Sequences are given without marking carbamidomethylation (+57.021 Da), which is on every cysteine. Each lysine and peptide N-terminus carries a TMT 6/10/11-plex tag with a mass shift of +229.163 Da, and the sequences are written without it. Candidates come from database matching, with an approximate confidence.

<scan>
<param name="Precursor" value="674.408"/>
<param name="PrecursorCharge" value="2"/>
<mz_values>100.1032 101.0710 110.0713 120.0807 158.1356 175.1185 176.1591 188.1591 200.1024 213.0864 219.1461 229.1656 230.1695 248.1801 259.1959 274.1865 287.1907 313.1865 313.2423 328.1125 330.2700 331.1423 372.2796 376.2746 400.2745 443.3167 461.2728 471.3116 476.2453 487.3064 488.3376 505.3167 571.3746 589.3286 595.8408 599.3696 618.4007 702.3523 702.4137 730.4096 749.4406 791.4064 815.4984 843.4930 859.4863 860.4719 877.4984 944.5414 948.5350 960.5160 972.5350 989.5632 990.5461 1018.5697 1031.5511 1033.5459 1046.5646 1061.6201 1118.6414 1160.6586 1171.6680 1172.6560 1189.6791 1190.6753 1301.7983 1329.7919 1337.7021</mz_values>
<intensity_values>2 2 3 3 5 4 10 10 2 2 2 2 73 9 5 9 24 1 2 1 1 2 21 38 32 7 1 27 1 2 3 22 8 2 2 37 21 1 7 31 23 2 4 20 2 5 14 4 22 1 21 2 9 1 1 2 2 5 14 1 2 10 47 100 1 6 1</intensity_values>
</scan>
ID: GLAQMLEK
Estimated probability: 99%
Modifications: only the fixed ones | Theoretical neutral mass: 1346.7998 Da | Matched intensity: 63% | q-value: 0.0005 | Organism: Nematostella vectensis | Residues whose order the peaks leave open: none
Peak annotations:
- 101.0710: Imm-Q
- 200.1024: int AQ
- 230.1695: intact tag
- 259.1959: a1+
- 287.1907: b1+
- 313.1865: int LAQ
- 331.1423: int AQM
- 372.2796: a2+
- 376.2746: y1+
- 400.2745: b2+
- 443.3167: a3+
- 471.3116: b3+
- 487.3064: y2-H2O+
- 505.3167: y2+
- 571.3746: a4+
- 599.3696: b4+
- 618.4007: y3+
- 702.4137: a5+
- 730.4096: b5+
- 749.4406: y4+
- 815.4984: a6+
- 843.4930: b6+
- 859.4863: y5-H2O+
- 860.4719: y5-NH3+
- 877.4984: y5+
- 944.5414: a7+
- 948.5350: y6+
- 972.5350: b7+
- 1061.6201: y7+

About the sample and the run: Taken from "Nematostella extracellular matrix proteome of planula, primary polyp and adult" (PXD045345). Origin (species): Nematostella vectensis. Experimental condition: material: decellularized mesoglea (extracellular matrix). Digestion protease: trypsin. Source instrument: Q Exactive.